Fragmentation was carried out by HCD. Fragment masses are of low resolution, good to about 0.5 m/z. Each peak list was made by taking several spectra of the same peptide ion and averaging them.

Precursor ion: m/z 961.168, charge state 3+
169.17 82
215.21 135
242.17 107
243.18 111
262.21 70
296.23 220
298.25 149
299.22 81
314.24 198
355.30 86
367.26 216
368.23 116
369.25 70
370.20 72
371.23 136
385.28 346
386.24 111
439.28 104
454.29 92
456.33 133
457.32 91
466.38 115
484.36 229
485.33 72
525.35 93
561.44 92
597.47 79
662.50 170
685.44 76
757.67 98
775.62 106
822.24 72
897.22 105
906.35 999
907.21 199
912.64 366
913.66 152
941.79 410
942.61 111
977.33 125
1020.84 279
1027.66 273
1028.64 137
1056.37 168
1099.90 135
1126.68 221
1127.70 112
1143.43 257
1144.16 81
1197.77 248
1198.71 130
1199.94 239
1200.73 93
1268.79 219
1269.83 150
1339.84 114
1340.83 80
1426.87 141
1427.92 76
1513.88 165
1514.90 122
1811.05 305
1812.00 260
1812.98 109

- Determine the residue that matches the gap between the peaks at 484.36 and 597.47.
  Gap 113.11: leucine or isoleucine (L/I), residue mass 113.08.

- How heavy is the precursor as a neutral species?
  2880.482 Da [(m/z − 1.00728) × 3].

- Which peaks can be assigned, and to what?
  215.21 -> a2; 243.18 -> b2; 262.21 -> y2; 296.23 -> b3-H2O; 314.24 -> b3; 367.26 -> b4-H2O; 385.28 -> b4; 386.24 -> b4+i; 456.33 -> a5 or y4-H2O; 466.38 -> b5-H2O; 484.36 -> b5; 485.33 -> b5+i; 561.44 -> y5; 597.47 -> b6; 662.50 -> y6; 757.67 -> y15(2+); 775.62 -> y7; 822.24 -> y16(2+); 897.22 -> y18-H2O(2+); 906.35 -> y18(2+); 912.64 -> y8; 913.66 -> y8+i; 941.79 -> y19(2+); 977.33 -> y20(2+); 1020.84 -> y21(2+); 1027.66 -> y9; 1028.64 -> y9+i; 1056.37 -> y22(2+); 1099.90 -> y23(2+); 1126.68 -> y10; 1127.70 -> y10+i; 1143.43 -> y24(2+); 1197.77 -> y11; 1198.71 -> y11+i; 1199.94 -> y25(2+); 1268.79 -> y12; 1269.83 -> y12+i; 1339.84 -> y13; 1340.83 -> y13+i; 1426.87 -> y14; 1427.92 -> y14+i; 1513.88 -> y15; 1514.90 -> y15+i; 1811.05 -> y18; 1812.00 -> y18+i

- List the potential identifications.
  EIAAVLSSASAAPAESSAAAVDHLTSLVSR
Match probability: 99%
Competing matches: none in contention

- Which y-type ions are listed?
  y2, y5, y6, y7, y8, y9, y10, y11, y12, y13, y14, y15, y16, y18, y19, y20, y21, y22, y23, y24 and y25.

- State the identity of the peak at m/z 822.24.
  The signal at m/z 822.24 is annotated y16(2+): the last 16 residues (ESSAAAVDHLTSLVSR), charge 2+.